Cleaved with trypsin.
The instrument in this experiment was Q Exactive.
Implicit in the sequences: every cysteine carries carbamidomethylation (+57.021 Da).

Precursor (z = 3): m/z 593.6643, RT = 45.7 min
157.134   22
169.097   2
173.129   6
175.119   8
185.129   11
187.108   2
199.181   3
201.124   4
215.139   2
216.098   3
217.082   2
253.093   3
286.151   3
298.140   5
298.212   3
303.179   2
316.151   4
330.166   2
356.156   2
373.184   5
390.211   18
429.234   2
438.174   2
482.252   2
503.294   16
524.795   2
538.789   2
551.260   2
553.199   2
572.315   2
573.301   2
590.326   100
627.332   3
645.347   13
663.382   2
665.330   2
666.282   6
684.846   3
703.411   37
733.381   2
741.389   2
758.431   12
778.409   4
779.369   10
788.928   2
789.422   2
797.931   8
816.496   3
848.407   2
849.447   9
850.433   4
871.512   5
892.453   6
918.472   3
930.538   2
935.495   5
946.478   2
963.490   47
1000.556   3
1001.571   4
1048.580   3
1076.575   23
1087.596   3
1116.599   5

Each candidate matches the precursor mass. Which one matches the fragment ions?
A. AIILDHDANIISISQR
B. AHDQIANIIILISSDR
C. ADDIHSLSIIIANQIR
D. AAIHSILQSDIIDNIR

Answer: A
Per candidate, the matched b and y ions number 23 for A, 1 for B, 1 for C and 1 for D.

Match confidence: very high
Identified fragments: 590.326 is y5 | 963.490 is b9 | 703.411 is y6 | 1076.575 is b10 | 157.134 is a2 | 390.211 is y3 | 503.294 is y4 | 185.129 is b2 | 849.447 is b8 | 175.119 is y1 | 797.931 is y14++ | 173.129 is IS-CO internal | 373.184 is y3-NH3 | 935.495 is a9 | 1116.599 is y10 | 1001.571 is y9 | 778.409 is b7 | 201.124 is IS internal | 816.496 is y7 | 298.212 is b3 | 627.332 is y11++ | 1048.580 is a10 | 216.098 is SQ internal | 253.093 is DH internal | 286.151 is y2-NH3 | 684.846 is y12++ | 573.301 is y5-NH3 | 741.389 is y13++ | 482.252 is b9++ | 303.179 is y2 | 930.538 is y8 | 572.315 is y5-H2O | 663.382 is b6 | 438.174 is HDAN internal | 789.422 is y14-NH3++ | 788.928 is y14-H2O++ | 538.789 is b10++